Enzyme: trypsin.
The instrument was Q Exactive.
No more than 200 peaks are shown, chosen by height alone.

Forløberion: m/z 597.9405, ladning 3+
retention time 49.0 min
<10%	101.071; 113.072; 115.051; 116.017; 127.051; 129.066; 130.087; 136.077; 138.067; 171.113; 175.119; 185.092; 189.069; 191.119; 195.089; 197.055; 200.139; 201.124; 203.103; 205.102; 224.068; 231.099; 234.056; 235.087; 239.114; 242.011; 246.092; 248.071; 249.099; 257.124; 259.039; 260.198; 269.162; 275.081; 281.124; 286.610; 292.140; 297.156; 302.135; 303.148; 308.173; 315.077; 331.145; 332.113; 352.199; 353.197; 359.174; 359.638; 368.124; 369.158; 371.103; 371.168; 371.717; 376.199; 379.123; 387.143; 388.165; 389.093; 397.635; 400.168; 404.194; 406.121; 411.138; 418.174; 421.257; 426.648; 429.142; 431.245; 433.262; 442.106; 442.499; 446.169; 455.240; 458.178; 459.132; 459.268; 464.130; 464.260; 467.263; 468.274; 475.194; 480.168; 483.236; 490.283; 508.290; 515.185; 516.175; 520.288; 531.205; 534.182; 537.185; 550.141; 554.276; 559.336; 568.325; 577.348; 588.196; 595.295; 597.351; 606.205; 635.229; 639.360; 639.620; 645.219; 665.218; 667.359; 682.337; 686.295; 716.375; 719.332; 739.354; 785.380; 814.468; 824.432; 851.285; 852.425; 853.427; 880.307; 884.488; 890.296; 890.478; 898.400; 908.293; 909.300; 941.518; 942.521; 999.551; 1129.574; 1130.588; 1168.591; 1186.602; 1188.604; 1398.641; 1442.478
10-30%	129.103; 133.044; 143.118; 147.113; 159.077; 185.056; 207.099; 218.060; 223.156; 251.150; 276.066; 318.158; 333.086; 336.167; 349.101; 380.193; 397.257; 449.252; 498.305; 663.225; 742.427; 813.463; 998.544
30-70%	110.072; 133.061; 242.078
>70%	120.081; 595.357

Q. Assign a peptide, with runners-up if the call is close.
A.
- DC[Carbamidomethyl]GIC[Carbamidomethyl]GMGGAAFPTHIK (very strong)

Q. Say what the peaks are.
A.
101.071  GA-CO internal
110.072  imm. H
115.051  GG internal
120.081  imm. F
129.066  GA internal
129.103  y1-H2O
130.087  y1-NH3
133.044  imm. C(cam)
143.118  GI-CO internal
147.113  y1
171.113  GI internal
189.069  GM internal
218.060  C[Carbamidomethyl]G internal
223.156  HI-CO internal
239.114  TH internal
246.092  GMG internal
248.071  a2
251.150  HI internal
257.124  GGAA internal
260.198  y2
276.066  b2
315.077  b3-H2O
318.158  PTH-H2O internal
331.145  C[Carbamidomethyl]GI internal
333.086  b3
336.167  PTH internal
349.101  C[Carbamidomethyl]GM internal
352.199  THI internal
371.717  y6++
388.165  GIC[Carbamidomethyl]G internal
397.257  y3
406.121  C[Carbamidomethyl]GMG internal
418.174  a4
446.169  b4
449.252  PTHI internal
483.236  FPTH internal
498.305  y4
577.348  y5-H2O
588.196  b5-H2O
595.357  y5
606.205  b5
635.229  a6
645.219  b6-H2O
663.225  b6
742.427  y6
813.463  y7
814.468  y7 13C
851.285  b8
890.296  b9-H2O
941.518  y9
942.521  y9 13C
998.544  y10
999.551  y10 13C
1129.574  y11
1168.591  y12-H2O
1186.602  y12

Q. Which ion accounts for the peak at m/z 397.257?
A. m/z 397.257 = y3; the last 3 residues (HIK), charge 1+.

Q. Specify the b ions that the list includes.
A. b2, b3, b4, b5, b6 and b8.

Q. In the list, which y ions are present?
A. y1, y2, y3, y4, y5, y6, y7, y9, y10, y11 and y12.

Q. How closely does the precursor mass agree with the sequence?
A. The error is +5.3 ppm, given a calculated m/z of 597.9374.